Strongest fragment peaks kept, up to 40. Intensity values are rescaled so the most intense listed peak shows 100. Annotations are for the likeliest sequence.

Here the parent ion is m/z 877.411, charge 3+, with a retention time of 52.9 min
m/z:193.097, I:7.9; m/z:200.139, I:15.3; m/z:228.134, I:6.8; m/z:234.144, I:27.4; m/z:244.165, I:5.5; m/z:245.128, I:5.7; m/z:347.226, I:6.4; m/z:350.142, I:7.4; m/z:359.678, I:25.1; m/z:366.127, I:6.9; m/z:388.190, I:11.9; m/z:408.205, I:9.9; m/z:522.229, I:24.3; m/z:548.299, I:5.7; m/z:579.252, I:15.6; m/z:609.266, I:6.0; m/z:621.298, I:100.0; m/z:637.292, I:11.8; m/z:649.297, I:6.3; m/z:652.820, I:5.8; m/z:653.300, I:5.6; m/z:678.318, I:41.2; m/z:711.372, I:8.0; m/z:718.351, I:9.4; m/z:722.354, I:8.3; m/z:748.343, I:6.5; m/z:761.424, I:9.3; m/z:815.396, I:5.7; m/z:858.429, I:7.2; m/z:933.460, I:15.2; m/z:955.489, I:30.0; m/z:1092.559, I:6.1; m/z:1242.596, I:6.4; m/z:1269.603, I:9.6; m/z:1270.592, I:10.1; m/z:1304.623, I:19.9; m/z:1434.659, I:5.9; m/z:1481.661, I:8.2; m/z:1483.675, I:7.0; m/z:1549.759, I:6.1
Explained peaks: 200.14 [internal-NI-CO], 228.13 [internal-NI], 234.14 [y2], 245.13 [internal-PF], 347.23 [y3], 359.68 [b6++], 366.13 [internal-SYD], 408.21 [b7++], 522.23 [b4], 548.30 [y5], 609.27 [internal-PPPM(+57.02)E], 621.30 [b5], 652.82 [y11++], 711.37 [y6], 718.35 [b6], 815.40 [b7], 858.43 [y7], 955.49 [y8], 1092.56 [y9], 1304.62 [y11]
Likeliest peptide: RSYDVPPPPM(+57.02)EPDHPFYSNISK
Estimated confidence: 55%
Lower-ranked matches: RSYDVPPPPME(+57.02)PDHPFYSNISK (20%)
Measured neutral mass: 2629.211 Da

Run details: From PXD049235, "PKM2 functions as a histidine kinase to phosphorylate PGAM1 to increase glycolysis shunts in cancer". The sample under study is from Homo sapiens. The study asks how PGAM1 activity is upregulated in tumour cells and shows that PKM2 acts as a histidine kinase that phosphorylates PGAM1 at H11, which requires prior Src-mediated Y119 phosphorylation. The protease used was trypsin. The fragmentation method was HCD, and the measurements were made on Q Exactive HF.